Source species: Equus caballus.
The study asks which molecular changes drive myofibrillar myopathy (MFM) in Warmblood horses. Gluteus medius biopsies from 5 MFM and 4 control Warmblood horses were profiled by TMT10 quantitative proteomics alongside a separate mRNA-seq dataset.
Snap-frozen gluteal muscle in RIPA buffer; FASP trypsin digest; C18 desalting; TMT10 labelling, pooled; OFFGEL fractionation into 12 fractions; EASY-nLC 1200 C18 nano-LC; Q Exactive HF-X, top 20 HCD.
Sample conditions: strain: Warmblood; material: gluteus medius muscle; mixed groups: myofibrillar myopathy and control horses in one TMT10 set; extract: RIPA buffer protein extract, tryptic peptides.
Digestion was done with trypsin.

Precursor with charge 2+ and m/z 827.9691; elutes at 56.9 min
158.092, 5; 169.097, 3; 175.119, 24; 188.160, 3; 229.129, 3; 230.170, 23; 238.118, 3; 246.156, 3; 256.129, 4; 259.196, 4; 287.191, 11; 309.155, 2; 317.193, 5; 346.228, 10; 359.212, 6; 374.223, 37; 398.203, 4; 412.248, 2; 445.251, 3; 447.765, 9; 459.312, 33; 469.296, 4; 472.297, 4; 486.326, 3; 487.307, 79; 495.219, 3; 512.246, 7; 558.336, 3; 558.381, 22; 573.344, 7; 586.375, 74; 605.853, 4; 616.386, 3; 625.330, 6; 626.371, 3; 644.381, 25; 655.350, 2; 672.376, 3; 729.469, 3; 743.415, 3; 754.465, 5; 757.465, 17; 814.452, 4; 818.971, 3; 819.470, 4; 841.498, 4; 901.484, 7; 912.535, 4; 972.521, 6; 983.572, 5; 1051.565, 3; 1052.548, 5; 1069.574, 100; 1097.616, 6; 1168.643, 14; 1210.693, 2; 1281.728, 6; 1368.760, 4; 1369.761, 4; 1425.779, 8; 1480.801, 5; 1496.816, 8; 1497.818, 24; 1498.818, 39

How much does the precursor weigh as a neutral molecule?
The neutral mass is 1653.924 Da, from (m/z − 1.00728) × 2.

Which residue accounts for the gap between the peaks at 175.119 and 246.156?
The gap amounts to 71.037; the matching residue is alanine (A) at residue mass 71.037.

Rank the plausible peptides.
  [+229.1629]-GSLVPASAANLQAAR: 99%

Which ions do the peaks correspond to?
1069.57 (y11) | 487.31 (b3) | 586.38 (b4) | 374.22 (b2) | 459.31 (a3) | 175.12 (y1) | 230.17 (intact tag) | 558.38 (a4) | 1168.64 (y12) | 287.19 (b1) | 346.23 (a2) | 512.25 (int. PASAAN) | 901.48 (y9) | 1097.62 (b10) | 972.52 (y10) | 1281.73 (y13) | 317.19 (y3) | 158.09 (y1-NH3) | 1052.55 (y11-NH3) | 983.57 (b9) | 754.47 (b6) | 912.54 (b8) | 841.50 (b7) | 1369.76 (y14 M+1) | 256.13 (int. PAS) | 819.47 (precursor-H2O++ M+1) | 814.45 (y8) | 398.20 (int. PASAA) | 1368.76 (y14) | 259.20 (a1) | 469.30 (b3-H2O) | 818.97 (precursor-H2O++) | 743.42 (y7) | 558.34 (y5) | 445.25 (y4) | 672.38 (y6) | 1051.57 (y11-H2O) | 229.13 (y2-NH3) | 238.12 (int. PAS-H2O) | 246.16 (y2) | 169.10 (int. PA) | 1210.69 (b11) | 655.35 (y6-NH3)

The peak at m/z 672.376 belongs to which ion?
The identity of the m/z 672.376 peak is y6: the last 6 residues (NLQAAR), charge 1+.

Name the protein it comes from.
Inter-alpha-trypsin inhibitor heavy chain H1 (ITIH1, A0A9L0S1S1), residues 341 to 355.

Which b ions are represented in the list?
b1, b2, b3, b4, b6, b7, b8, b9, b10 and b11.